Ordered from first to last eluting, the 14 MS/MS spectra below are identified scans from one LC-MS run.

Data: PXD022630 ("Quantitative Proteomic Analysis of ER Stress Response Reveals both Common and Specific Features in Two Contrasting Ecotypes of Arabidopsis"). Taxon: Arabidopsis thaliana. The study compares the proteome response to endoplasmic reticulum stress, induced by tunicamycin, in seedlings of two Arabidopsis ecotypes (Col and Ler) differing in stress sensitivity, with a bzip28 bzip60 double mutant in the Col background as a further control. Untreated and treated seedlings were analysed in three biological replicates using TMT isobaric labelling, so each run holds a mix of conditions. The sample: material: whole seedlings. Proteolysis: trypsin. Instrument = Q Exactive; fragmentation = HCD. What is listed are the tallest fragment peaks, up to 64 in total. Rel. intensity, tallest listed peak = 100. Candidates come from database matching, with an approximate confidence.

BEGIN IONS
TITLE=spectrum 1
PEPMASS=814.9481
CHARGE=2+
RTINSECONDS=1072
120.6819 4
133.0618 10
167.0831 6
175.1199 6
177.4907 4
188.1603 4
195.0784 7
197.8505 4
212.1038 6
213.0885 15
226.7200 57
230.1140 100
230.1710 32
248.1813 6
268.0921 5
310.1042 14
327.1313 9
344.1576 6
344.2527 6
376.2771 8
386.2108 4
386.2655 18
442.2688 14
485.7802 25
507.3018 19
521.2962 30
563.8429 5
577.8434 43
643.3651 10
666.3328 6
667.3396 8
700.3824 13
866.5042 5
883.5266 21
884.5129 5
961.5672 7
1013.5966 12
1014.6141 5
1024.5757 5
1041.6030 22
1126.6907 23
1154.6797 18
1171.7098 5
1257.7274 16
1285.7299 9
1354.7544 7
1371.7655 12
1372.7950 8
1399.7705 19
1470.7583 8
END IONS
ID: [TMT6plex]-RPITADSALMNPN
P(correct): 99%
Mods: a TMT 6/10/11-plex tag on the N-terminus
Theoretical neutral mass: 1627.8555 Da
Order not fixed by the main ion series: P2-D6
Fragment matches: 133.0618 is y1, 230.1140 is y2, 344.1576 is y3, 386.2655 is b1, 883.5266 is b6, 442.2688 is b6++, 485.7802 is b7++, 1041.6030 is b8, 521.2962 is b8++, 1154.6797 is b9, 577.8434 is b9++, 1285.7299 is b10, 643.3651 is b10++, 1399.7705 is b11, 700.3824 is b11++, 212.1038 is y2-H2O, 213.0885 is y2-NH3, 327.1313 is y3-NH3, 866.5042 is b6-NH3, 1024.5757 is b8-NH3, 1013.5966 is a8, 1126.6907 is a9, 1257.7274 is a10, 1371.7655 is a11, 230.1710 is tag ion, 1014.6141 is a8 13C

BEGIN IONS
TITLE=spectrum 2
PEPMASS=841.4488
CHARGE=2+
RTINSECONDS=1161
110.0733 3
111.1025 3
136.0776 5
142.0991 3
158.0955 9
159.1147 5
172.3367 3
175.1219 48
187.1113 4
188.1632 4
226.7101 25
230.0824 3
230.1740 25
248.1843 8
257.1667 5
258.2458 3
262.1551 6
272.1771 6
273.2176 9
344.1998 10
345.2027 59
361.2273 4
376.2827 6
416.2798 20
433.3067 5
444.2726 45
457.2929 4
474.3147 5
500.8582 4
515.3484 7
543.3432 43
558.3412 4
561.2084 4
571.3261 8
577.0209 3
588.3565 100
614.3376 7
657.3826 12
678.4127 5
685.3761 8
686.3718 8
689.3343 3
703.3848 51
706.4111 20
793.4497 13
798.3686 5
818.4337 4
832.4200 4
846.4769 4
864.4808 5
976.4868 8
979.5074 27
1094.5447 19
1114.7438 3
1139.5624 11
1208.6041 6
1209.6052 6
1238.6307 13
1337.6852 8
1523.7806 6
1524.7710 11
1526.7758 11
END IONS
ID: [TMT6plex]-DVVYSADN[Deamidated]NLSVR
P(correct): 99%
Mods: a TMT 6/10/11-plex tag on the N-terminus and deamidation on N8
Theoretical neutral mass: 1680.8522 Da
Order not fixed by the main ion series: S11-V12
Fragment matches: 175.1219 is y1, 361.2273 is y3, 474.3147 is y4, 588.3565 is y5, 703.3848 is y6, 976.4868 is y9, 1139.5624 is y10, 1238.6307 is y11, 1337.6852 is y12, 345.2027 is b1, 444.2726 is b2, 543.3432 is b3, 706.4111 is b4, 793.4497 is b5, 864.4808 is b6, 979.5074 is b7, 1094.5447 is b8, 1208.6041 is b9, 158.0955 is y1-NH3, 257.1667 is y2-NH3, 344.1998 is y3-NH3, 457.2929 is y4-NH3, 571.3261 is y5-NH3, 685.3761 is y6-H2O, 846.4769 is b6-H2O, 416.2798 is a2, 515.3484 is a3, 678.4127 is a4, 159.1147 is int SV-CO, 187.1113 is int SV, 230.0824 is int N[Deamidated]N, 136.0776 is imm(Y), 230.1740 is tag ion, 1209.6052 is b9 13C

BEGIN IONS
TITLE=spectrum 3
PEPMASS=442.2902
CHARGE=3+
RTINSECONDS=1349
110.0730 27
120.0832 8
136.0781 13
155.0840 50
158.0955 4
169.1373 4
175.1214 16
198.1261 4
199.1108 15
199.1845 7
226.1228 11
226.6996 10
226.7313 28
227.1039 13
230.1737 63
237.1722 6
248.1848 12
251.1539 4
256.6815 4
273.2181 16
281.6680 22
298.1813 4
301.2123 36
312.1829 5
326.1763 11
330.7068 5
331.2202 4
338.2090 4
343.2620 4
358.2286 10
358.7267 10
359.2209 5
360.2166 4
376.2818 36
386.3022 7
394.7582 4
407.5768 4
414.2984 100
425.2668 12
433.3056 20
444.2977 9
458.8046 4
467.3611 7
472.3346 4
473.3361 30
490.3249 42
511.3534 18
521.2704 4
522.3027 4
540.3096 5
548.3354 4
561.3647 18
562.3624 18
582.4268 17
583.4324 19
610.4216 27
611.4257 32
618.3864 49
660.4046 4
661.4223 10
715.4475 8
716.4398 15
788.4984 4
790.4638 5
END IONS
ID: [TMT6plex]-ALPVPGAGGK[TMT6plex]
P(correct): 99%
Mods: a TMT 6/10/11-plex tag on the N-terminus and a TMT 6/10/11-plex tag on K10
Theoretical neutral mass: 1323.8280 Da
Order not fixed by the main ion series: none
Fragment matches: 376.2818 is y1, 433.3056 is y2, 490.3249 is y3, 561.3647 is y4, 618.3864 is y5, 715.4475 is y6, 358.2286 is y6++, 301.2123 is b1, 414.2984 is b2, 511.3534 is b3, 610.4216 is b4, 273.2181 is a1, 386.3022 is a2, 582.4268 is a4, 226.1228 is int PGA, 230.1737 is tag ion

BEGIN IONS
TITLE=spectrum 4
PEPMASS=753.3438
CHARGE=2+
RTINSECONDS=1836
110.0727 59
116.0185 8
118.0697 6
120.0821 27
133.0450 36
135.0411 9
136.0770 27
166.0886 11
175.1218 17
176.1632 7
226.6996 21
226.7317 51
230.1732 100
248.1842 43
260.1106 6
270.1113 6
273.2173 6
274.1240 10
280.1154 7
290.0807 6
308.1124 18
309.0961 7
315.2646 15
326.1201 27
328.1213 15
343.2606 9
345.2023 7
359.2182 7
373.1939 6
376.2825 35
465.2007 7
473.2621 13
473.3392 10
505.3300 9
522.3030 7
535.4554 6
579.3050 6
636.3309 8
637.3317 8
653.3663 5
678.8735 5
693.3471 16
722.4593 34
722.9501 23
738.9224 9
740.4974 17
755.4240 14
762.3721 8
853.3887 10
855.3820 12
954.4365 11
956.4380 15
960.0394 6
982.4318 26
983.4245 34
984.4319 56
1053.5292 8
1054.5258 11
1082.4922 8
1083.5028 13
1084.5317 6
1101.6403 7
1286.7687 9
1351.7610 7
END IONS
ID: [TMT6plex]-ENYGC[Carbamidomethyl]EVVC[Carbamidomethyl]F
P(correct): 95%
Mods: a TMT 6/10/11-plex tag on the N-terminus, carbamidomethylation on C5 and carbamidomethylation on C9
Theoretical neutral mass: 1504.6529 Da
Order not fixed by the main ion series: none
Fragment matches: 166.0886 is y1, 326.1201 is y2, 359.2182 is b1, 473.2621 is b2, 636.3309 is b3, 693.3471 is b4, 853.3887 is b5, 982.4318 is b6, 308.1124 is y2-H2O, 954.4365 is a6, 120.0821 is imm(F), 133.0450 is imm(C(cam)), 136.0770 is imm(Y), 230.1732 is tag ion

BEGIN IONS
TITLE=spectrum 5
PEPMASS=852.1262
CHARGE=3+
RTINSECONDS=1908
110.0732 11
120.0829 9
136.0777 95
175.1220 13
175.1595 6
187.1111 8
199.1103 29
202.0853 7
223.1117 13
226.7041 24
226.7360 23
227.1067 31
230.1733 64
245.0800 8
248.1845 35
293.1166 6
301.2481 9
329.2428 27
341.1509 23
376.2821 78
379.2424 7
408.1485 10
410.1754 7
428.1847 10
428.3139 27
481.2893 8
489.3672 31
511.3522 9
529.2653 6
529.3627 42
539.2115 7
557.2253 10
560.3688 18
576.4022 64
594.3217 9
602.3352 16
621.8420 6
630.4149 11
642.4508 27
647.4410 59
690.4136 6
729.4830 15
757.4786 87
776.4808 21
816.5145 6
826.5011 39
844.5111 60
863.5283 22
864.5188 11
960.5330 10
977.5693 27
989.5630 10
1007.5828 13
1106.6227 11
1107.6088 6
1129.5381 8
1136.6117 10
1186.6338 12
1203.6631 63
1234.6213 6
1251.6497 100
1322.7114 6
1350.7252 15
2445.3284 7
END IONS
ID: [TMT6plex]-VVTIDSYEDVPENSEASLK[TMT6plex] as its M+1 isotope
P(correct): 99%
Mods: a TMT 6/10/11-plex tag on the N-terminus and a TMT 6/10/11-plex tag on K19
Theoretical neutral mass: 2552.3263 Da
Order not fixed by the main ion series: none
Fragment matches: 376.2821 is y1, 489.3672 is y2, 576.4022 is y3, 647.4410 is y4, 776.4808 is y5, 863.5283 is y6, 977.5693 is y7, 1106.6227 is y8, 1203.6631 is y9, 602.3352 is y9++, 329.2428 is b1, 428.3139 is b2, 529.3627 is b3, 642.4508 is b4, 757.4786 is b5, 844.5111 is b6, 1007.5828 is b7, 1136.6117 is b8, 1251.6497 is b9, 1350.7252 is b10, 630.4149 is y4-NH3, 960.5330 is y7-NH3, 1186.6338 is y9-NH3, 511.3522 is b3-H2O, 826.5011 is b6-H2O, 989.5630 is b7-H2O, 301.2481 is a1, 729.4830 is a5, 816.5145 is a6, 1322.7114 is a10, 199.1103 is int PE-CO, 202.0853 is int NS, 227.1067 is int PE, 245.0800 is int ED, 293.1166 is int YE, 341.1509 is int PEN, 408.1485 is int YED, 428.1847 is int PENS, 557.2253 is int PENSE, 136.0777 is imm(Y), 230.1733 is tag ion, 864.5188 is y6 13C, 1107.6088 is y8 13C

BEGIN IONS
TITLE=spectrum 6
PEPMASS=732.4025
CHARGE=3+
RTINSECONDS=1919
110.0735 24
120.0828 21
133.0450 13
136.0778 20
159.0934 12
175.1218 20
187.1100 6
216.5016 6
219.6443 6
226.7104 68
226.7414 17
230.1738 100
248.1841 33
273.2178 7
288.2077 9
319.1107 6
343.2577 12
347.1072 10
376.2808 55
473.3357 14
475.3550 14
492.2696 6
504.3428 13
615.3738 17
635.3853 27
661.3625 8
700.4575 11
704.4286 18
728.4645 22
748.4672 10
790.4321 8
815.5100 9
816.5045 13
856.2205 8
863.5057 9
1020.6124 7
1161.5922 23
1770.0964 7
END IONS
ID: [TMT6plex]-ISQGISC[Carbamidomethyl]ADVADIC[Carbamidomethyl]VK[TMT6plex] as its M+1 isotope
P(correct): 99%
Mods: a TMT 6/10/11-plex tag on the N-terminus, carbamidomethylation on C7, carbamidomethylation on C14 and a TMT 6/10/11-plex tag on K16
Theoretical neutral mass: 2193.1539 Da
Order not fixed by the main ion series: S2-G4, C7-D9, V10-A11
Fragment matches: 376.2808 is y1, 475.3550 is y2, 635.3853 is y3, 748.4672 is y4, 863.5057 is y5, 790.4321 is y12++, 343.2577 is b1, 615.3738 is b4, 728.4645 is b5, 815.5100 is b6, 1161.5922 is b9, 700.4575 is a5, 319.1107 is int SC[Carbamidomethyl]A, 347.1072 is int C[Carbamidomethyl]AD, 133.0450 is imm(C(cam)), 230.1738 is tag ion, 816.5045 is b6 13C

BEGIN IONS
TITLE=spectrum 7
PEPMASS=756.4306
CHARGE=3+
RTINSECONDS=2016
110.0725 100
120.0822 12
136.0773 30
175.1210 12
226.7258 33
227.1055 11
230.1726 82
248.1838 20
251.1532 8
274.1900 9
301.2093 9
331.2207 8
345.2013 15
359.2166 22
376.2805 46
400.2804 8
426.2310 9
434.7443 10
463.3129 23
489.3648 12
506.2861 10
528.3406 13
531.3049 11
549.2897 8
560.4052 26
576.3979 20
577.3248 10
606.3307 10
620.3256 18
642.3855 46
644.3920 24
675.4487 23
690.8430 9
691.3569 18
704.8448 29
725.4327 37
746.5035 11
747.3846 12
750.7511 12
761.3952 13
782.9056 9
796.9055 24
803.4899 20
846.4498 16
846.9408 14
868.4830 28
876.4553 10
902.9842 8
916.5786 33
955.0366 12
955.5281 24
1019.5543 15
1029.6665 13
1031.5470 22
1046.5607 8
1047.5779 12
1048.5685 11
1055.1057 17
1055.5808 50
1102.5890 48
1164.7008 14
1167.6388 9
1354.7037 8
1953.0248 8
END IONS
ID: [TMT6plex]-EFANQGVQPGELAVISK[TMT6plex] with a sodium ion in place of a proton (+21.982 Da) (unlocalised)
P(correct): 90%
Fragment matches: 376.2805 is y1, 463.3129 is y2, 576.3979 is y3, 746.5035 is y5, 1164.7008 is y9, 955.0366 is y16++, 359.2166 is b1, 506.2861 is b2, 577.3248 is b3, 876.4553 is b6, 331.2207 is a1, 750.7511 is precursor-NH3+++, 120.0822 is imm(F), 230.1726 is tag ion, 955.5281 is y16++ 13C

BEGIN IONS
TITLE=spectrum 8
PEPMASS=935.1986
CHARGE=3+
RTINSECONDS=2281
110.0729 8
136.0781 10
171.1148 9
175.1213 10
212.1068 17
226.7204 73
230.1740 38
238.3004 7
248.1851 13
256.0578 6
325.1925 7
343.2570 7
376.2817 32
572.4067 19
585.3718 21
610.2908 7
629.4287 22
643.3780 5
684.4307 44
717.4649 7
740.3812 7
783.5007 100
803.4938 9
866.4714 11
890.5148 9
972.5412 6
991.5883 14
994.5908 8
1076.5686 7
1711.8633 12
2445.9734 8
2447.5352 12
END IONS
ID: [TMT6plex]-AGNLVVPNLSSEVSDVTSSSGPVK[TMT6plex] as its M+2 isotope
P(correct): 90%
Mods: a TMT 6/10/11-plex tag on the N-terminus and a TMT 6/10/11-plex tag on K24
Theoretical neutral mass: 2800.5224 Da
Order not fixed by the main ion series: A1-L4, P7-N8, L9-V16, P22-V23
Fragment matches: 376.2817 is y1, 572.4067 is y3, 629.4287 is y4, 803.4938 is y6, 890.5148 is y7, 991.5883 is y8, 585.3718 is b4, 684.4307 is b5, 783.5007 is b6, 994.5908 is b8, 212.1068 is int PN, 325.1925 is int PNL, 230.1740 is tag ion

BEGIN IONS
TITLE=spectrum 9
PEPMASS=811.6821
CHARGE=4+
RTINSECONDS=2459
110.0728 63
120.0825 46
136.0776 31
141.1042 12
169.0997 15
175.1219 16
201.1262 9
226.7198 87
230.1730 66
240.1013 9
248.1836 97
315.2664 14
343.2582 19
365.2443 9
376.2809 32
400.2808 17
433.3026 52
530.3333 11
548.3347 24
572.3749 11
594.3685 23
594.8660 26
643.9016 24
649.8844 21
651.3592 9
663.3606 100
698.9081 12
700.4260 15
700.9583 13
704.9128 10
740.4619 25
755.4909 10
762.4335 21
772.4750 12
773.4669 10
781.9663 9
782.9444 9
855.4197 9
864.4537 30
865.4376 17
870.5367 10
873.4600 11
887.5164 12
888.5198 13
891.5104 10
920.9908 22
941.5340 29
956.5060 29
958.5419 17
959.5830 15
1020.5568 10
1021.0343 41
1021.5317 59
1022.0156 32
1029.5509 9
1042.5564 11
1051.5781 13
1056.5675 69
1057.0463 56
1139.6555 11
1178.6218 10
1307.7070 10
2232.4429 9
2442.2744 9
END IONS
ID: [TMT6plex]-LLGIEDADTPSRDDLAEALEQVN[Deamidated]DGK[TMT6plex]
P(correct): 90%
Mods: a TMT 6/10/11-plex tag on the N-terminus, deamidation on N23 and a TMT 6/10/11-plex tag on K26
Theoretical neutral mass: 3242.6560 Da
Order not fixed by the main ion series: L2-E5, A7-D8, T9-D14, A18-Q21
Fragment matches: 376.2809 is y1, 433.3026 is y2, 548.3347 is y3, 663.3606 is y4, 762.4335 is y5, 343.2582 is b1, 755.4909 is b5, 870.5367 is b6, 1056.5675 is b8, 864.4537 is b14++, 920.9908 is b15++, 956.5060 is b16++, 1021.0343 is b17++, 530.3333 is y3-H2O, 873.4600 is y6-NH3, 865.4376 is y14-NH3++, 1178.6218 is y20-H2O++, 1139.6555 is b9-H2O, 855.4197 is b14-H2O++, 315.2664 is a1, 230.1730 is tag ion, 1021.5317 is b17++ 13C

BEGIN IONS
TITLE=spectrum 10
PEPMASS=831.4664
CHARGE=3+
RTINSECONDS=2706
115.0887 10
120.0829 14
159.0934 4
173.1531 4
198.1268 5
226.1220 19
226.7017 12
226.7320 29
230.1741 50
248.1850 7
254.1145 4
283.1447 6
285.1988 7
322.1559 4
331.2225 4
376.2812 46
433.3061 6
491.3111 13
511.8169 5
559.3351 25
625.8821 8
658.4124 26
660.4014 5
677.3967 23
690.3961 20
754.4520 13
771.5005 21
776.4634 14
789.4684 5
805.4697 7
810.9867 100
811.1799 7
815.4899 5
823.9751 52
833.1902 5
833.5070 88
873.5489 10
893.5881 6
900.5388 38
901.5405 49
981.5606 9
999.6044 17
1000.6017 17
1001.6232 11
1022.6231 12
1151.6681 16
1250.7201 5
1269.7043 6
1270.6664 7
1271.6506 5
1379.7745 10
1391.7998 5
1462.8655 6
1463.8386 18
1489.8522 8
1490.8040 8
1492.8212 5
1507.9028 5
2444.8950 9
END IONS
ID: [TMT6plex]-TLDVLEVPQGSGSGFVWDK[TMT6plex]
P(correct): 99%
Mods: a TMT 6/10/11-plex tag on the N-terminus and a TMT 6/10/11-plex tag on K19
Theoretical neutral mass: 2491.3364 Da
Order not fixed by the main ion series: L2-D3, P8-F15
Fragment matches: 376.2812 is y1, 491.3111 is y2, 677.3967 is y3, 776.4634 is y4, 331.2225 is b1, 559.3351 is b3, 658.4124 is b4, 771.5005 is b5, 900.5388 is b6, 999.6044 is b7, 283.1447 is int PQG, 120.0829 is imm(F), 159.0934 is imm(W), 230.1741 is tag ion, 1000.6017 is b7 13C

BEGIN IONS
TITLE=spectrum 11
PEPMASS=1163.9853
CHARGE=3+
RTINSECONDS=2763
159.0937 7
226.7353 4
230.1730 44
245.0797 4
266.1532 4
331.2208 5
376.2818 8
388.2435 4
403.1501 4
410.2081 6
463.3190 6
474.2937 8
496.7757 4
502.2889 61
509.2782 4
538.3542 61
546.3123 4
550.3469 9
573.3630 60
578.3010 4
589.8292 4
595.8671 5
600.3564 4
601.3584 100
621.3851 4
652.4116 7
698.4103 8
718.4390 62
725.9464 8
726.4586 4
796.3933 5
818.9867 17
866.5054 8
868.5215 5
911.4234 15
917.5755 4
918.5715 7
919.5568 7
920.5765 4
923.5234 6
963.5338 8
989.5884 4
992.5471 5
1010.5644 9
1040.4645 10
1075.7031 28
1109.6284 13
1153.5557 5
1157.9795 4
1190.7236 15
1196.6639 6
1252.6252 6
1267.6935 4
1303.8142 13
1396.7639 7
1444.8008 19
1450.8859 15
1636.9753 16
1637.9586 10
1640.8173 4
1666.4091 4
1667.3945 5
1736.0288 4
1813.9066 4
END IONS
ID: [TMT6plex]-TGNVPPAGSVSAEDELVWFLDK[TMT6plex]PASSK[TMT6plex] as its M+1 isotope
P(correct): 99%
Mods: a TMT 6/10/11-plex tag on the N-terminus, a TMT 6/10/11-plex tag on K22 and a TMT 6/10/11-plex tag on K27
Theoretical neutral mass: 3487.8807 Da
Order not fixed by the main ion series: P6-A7, E13-D14
Fragment matches: 376.2818 is y1, 550.3469 is y3, 621.3851 is y4, 718.4390 is y5, 1075.7031 is y6, 538.3542 is y6++, 1190.7236 is y7, 595.8671 is y7++, 1303.8142 is y8, 652.4116 is y8++, 1450.8859 is y9, 725.9464 is y9++, 1636.9753 is y10, 818.9867 is y10++, 1736.0288 is y11, 868.5215 is y11++, 989.5884 is y13++, 1444.8008 is y23++, 331.2208 is b1, 388.2435 is b2, 502.2889 is b3, 601.3584 is b4, 698.4103 is b5, 866.5054 is b7, 923.5234 is b8, 1010.5644 is b9, 1109.6284 is b10, 1196.6639 is b11, 1267.6935 is b12, 1640.8173 is b15, 992.5471 is b9-H2O, 474.2937 is a3, 573.3630 is a4, 1157.9795 is precursor-NH3+++, 245.0797 is int ED, 266.1532 is int PPA, 403.1501 is int SAED, 410.2081 is int PPAGS, 509.2782 is int PPAGSV, 546.3123 is int LVWF, 159.0937 is imm(W), 230.1730 is tag ion, 726.4586 is y9++ 13C, 1637.9586 is y10 13C

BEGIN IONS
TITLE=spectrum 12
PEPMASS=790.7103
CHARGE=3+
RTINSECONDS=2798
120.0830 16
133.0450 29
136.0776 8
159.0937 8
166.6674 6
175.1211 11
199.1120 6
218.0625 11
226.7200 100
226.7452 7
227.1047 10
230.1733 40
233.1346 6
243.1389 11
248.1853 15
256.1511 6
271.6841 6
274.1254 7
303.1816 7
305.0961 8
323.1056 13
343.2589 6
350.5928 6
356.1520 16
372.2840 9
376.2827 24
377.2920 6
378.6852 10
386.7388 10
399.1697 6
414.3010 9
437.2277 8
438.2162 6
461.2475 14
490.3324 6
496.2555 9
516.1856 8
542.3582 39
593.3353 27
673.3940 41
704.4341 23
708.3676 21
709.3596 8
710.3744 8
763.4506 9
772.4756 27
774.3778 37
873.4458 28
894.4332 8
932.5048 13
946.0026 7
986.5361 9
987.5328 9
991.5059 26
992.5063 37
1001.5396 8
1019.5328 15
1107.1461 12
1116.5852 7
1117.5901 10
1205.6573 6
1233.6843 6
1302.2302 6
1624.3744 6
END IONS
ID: [TMT6plex]-LAQMVC[Carbamidomethyl]SLTNPEEC[Carbamidomethyl]LAC[Carbamidomethyl]GS as its M+1 isotope
P(correct): 90%
Not ruled out: [TMT6plex]-LAQMVC[Carbamidomethyl]SLTN[Deamidated]PEEC[Carbamidomethyl]LAC[Carbamidomethyl]GS, 10%
Mods: a TMT 6/10/11-plex tag on the N-terminus, carbamidomethylation on C6, carbamidomethylation on C14 and carbamidomethylation on C17
Theoretical neutral mass: 2368.0734 Da
Order not fixed by the main ion series: L8-T9, N10-A16, C17-S19
Fragment matches for the first candidate: 323.1056 is y3, 343.2589 is b1, 414.3010 is b2, 542.3582 is b3, 673.3940 is b4, 772.4756 is b5, 932.5048 is b6, 1019.5328 is b7, 1233.6843 is b9, 305.0961 is y3-H2O, 1001.5396 is b7-H2O, 133.0450 is imm(C(cam)), 230.1733 is tag ion

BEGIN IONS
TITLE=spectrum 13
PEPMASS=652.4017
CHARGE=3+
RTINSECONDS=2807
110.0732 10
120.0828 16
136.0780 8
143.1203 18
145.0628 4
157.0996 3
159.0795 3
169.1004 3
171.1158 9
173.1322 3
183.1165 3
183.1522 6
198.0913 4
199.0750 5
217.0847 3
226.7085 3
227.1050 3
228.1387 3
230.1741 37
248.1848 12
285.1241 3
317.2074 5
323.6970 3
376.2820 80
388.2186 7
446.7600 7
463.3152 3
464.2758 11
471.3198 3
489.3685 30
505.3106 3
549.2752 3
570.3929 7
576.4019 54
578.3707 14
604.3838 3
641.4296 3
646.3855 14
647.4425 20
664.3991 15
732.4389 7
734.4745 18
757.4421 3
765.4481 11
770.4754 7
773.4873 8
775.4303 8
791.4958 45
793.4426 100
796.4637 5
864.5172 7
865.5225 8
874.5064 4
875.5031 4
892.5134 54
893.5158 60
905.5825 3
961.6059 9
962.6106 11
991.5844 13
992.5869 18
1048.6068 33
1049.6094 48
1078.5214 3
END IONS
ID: [TMT6plex]-SFLSEVVGIGSASIK[TMT6plex] as its M+3 isotope
P(correct): 99%
Mods: a TMT 6/10/11-plex tag on the N-terminus and a TMT 6/10/11-plex tag on K15
Theoretical neutral mass: 1951.1396 Da
Order not fixed by the main ion series: L3-S4
Fragment matches: 376.2820 is y1, 489.3685 is y2, 576.4019 is y3, 647.4425 is y4, 734.4745 is y5, 791.4958 is y6, 961.6059 is y8, 317.2074 is b1, 464.2758 is b2, 664.3991 is b4, 793.4426 is b5, 892.5134 is b6, 991.5844 is b7, 1048.6068 is b8, 773.4873 is y6-H2O, 646.3855 is b4-H2O, 775.4303 is b5-H2O, 874.5064 is b6-H2O, 765.4481 is a5, 864.5172 is a6, 143.1203 is int GI-CO, 145.0628 is int GS, 157.0996 is int VG, 159.0795 is int SA, 171.1158 is int GI, 199.0750 is int SE-H2O, 217.0847 is int SE, 228.1387 is int GIG, 120.0828 is imm(F), 230.1741 is tag ion, 865.5225 is a6 13C, 875.5031 is b6-H2O 13C, 893.5158 is b6 13C, 962.6106 is y8 13C, 992.5869 is b7 13C, 1049.6094 is b8 13C

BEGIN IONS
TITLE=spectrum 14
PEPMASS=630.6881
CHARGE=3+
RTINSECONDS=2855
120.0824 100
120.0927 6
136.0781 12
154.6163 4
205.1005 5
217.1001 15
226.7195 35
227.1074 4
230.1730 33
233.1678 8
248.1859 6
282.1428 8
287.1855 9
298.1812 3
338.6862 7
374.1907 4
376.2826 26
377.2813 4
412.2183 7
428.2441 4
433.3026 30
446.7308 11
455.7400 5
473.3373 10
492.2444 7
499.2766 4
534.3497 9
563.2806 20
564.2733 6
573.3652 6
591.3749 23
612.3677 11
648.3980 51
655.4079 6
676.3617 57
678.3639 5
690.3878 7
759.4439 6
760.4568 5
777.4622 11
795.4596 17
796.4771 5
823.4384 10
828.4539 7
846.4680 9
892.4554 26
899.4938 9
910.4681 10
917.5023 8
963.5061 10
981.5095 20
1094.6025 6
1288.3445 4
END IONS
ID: [TMT6plex]-M[Oxidation]DALFSALFGGTGK[TMT6plex] as its M+1 isotope
P(correct): 99%
Mods: a TMT 6/10/11-plex tag on the N-terminus, oxidation on M1 and a TMT 6/10/11-plex tag on K14
Theoretical neutral mass: 1888.0170 Da
Order not fixed by the main ion series: M1-D2
Fragment matches: 376.2826 is y1, 433.3026 is y2, 534.3497 is y3, 591.3749 is y4, 648.3980 is y5, 795.4596 is y6, 492.2444 is b2, 563.2806 is b3, 676.3617 is b4, 823.4384 is b5, 910.4681 is b6, 981.5095 is b7, 1094.6025 is b8, 573.3652 is y4-H2O, 287.1855 is y4-H2O++, 777.4622 is y6-H2O, 428.2441 is b2-CH4SO, 499.2766 is b3-CH4SO, 612.3677 is b4-CH4SO, 759.4439 is b5-CH4SO, 846.4680 is b6-CH4SO, 892.4554 is b6-H2O, 917.5023 is b7-CH4SO, 963.5061 is b7-H2O, 205.1005 is int FG, 120.0824 is imm(F), 230.1730 is tag ion, 377.2813 is y1 13C, 760.4568 is b5-CH4SO 13C